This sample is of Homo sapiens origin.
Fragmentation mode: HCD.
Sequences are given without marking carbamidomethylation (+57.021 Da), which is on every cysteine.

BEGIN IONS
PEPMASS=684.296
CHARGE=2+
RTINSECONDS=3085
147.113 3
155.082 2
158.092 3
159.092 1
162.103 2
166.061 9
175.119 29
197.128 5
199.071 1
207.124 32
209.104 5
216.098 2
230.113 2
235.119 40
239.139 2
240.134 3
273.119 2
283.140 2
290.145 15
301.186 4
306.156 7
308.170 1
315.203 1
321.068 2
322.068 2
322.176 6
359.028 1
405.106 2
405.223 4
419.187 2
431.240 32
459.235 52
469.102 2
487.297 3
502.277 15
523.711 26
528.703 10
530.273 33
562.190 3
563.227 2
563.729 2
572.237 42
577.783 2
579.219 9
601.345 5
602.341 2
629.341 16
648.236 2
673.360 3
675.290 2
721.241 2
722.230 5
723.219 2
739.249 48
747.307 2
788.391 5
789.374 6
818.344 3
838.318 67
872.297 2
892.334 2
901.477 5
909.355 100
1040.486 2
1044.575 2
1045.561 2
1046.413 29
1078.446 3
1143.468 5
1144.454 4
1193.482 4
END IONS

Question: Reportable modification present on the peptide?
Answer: Yes. Reportable: cyclisation to pyroglutamate on the N-terminus.

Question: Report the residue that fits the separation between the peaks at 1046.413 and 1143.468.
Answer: The gap amounts to 97.055; the matching residue is proline (P) at residue mass 97.053.

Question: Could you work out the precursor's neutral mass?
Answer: Taking the proton mass 1.00728 off the m/z and then multiplying by 2 gives 1366.577 Da.

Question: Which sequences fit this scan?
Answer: [-17.0265]-QLPHAVCCEDR 99%

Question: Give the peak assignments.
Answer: 175.12 is y1; 290.15 is y2; 419.19 is y3; 579.22 is y4; 739.25 is y5; 838.32 is y6; 909.36 is y7; 1046.41 is y8; 523.71 is y8^2+; 1143.47 is y9; 572.24 is y9^2+; 322.18 is b3; 459.24 is b4; 530.27 is b5; 629.34 is b6; 789.37 is b7; 1078.45 is b9; 1193.48 is b10; 158.09 is y1-NH3; 273.12 is y2-NH3; 562.19 is y4-NH3; 721.24 is y5-H2O; 722.23 is y5-NH3; 892.33 is y7-NH3; 563.23 is y9-H2O^2+; 563.73 is y9-NH3^2+; 197.13 is a2; 431.24 is a4; 502.28 is a5; 601.35 is a6; 675.29 is precursor-H2O^2+; 207.12 is int PH-CO; 209.10 is int HA; 235.12 is int PH; 306.16 is int PHA; 308.17 is int HAV; 321.07 is int CC; 405.11 is int CED; 405.22 is int PHAV